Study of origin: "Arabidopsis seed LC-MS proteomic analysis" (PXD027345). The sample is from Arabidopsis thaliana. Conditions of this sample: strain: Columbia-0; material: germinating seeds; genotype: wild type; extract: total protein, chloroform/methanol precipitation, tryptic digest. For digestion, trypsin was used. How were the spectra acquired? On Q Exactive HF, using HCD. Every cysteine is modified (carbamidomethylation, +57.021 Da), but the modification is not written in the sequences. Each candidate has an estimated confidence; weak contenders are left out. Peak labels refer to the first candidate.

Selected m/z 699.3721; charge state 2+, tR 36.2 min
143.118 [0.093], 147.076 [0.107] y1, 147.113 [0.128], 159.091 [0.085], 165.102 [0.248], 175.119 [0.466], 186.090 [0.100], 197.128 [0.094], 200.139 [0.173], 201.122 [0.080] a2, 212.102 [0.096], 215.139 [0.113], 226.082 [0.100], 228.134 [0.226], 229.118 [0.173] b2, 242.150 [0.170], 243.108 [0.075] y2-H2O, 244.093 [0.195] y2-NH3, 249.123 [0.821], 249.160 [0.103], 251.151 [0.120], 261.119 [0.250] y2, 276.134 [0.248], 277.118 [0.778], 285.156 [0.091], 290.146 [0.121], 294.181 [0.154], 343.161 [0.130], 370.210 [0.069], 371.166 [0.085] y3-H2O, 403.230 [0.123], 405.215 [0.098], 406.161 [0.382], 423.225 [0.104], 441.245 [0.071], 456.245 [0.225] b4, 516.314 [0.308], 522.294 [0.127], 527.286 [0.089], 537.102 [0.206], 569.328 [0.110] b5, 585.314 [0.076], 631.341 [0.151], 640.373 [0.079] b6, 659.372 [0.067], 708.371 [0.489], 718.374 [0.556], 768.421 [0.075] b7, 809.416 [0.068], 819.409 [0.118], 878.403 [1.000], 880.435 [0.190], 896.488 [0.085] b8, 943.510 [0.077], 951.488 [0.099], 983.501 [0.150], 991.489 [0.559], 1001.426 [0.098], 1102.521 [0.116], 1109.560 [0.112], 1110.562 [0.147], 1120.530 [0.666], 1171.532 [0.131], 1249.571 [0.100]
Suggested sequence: IDVQLAQQLQNQ [0.90]
Chemical formula: C59H100N18O21
Share of listed intensity explained: 12%
Precursor neutral mass: 1396.730 Da
Cleavage: one end was not made by the enzyme
Order not shown by the fragments: I1-D2, V3-Q4, L9-Q10